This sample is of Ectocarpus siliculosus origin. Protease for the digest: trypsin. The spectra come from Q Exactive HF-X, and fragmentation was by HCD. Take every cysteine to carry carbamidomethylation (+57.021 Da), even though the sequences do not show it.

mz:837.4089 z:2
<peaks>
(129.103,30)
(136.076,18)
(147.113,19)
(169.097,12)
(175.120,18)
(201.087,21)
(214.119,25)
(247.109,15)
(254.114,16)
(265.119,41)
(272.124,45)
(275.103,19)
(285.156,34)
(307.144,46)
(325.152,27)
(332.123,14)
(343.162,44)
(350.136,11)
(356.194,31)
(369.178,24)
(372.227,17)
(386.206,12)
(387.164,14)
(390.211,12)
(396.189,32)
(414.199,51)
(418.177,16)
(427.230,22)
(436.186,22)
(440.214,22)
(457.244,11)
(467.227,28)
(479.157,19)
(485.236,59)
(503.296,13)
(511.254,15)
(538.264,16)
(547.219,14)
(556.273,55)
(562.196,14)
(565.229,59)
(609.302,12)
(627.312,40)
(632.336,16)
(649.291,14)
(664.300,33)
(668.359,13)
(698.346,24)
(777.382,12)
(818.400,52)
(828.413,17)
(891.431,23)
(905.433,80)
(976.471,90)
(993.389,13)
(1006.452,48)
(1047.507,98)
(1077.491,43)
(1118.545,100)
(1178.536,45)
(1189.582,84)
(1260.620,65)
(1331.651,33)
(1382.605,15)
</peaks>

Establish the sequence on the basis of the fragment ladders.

Given a precursor m/z of 837.4089 and a charge of 2+, the neutral mass equals 1672.803 Da.

Here is the y series, read from the C-terminus and starting from water plus a proton (19.018):
y1 175.120: +156.102 = R
y3 390.211: +215.091 = maybe N + T, or Q + S; order not shown
y4 503.296: +113.085 = L/I
y5 632.336: +129.040 = E
y 818.400: +186.064 = maybe W, or A + D, or E + G; order not shown
y 905.433: +87.033 = S
y 976.471: +71.038 = A
y 1047.507: +71.036 = A
y 1118.545: +71.038 = A
y 1189.582: +71.037 = A
y 1260.620: +71.038 = A
y 1331.651: +71.031 = A
Last y ion to whole peptide (MH+): 342.16 = a gap, left open

The b-ion series, read from the N-terminus, with a start of 1.007 (one proton):
b2 201.087: +200.080 = maybe A + E; order not shown
b3 272.124: +71.037 = A
b4 343.162: +71.038 = A
b5 414.199: +71.037 = A
b6 485.236: +71.037 = A
b7 556.273: +71.037 = A
b8 627.312: +71.039 = A
b9 698.346: +71.034 = A

Together the steps give (200.080 Da)AAAAAAAAS(186.064 Da)EL(215.091 Da)R, with each open stretch written as its mass. Mass does not tell L from I, so L stands for either.

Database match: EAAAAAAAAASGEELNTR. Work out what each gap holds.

200.080 = EA (calculated 200.080)
186.064 = GE (calculated 186.064)
215.091 = NT (calculated 215.091)
The peptide's calculated mass is 1672.802 Da.

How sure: 0.99
Matched peaks: 175.120 is y(1), 201.087 is b(2), 214.119 is int. AAA, 254.114 is b(3)-H2O, 272.124 is b(3), 285.156 is int. AAAA, 325.152 is b(4)-H2O, 343.162 is b(4), 386.206 is a(5), 390.211 is y(3), 396.189 is b(5)-H2O, 414.199 is b(5), 457.244 is a(6), 467.227 is b(6)-H2O, 485.236 is b(6), 503.296 is y(4), 538.264 is b(7)-H2O, 556.273 is b(7), 609.302 is b(8)-H2O, 627.312 is b(8), 632.336 is y(5), 698.346 is b(9), 818.400 is y(7), 905.433 is y(8), 976.471 is y(9), 1047.507 is y(10), 1118.545 is y(11), 1189.582 is y(12), 1260.620 is y(13), 1331.651 is y(14)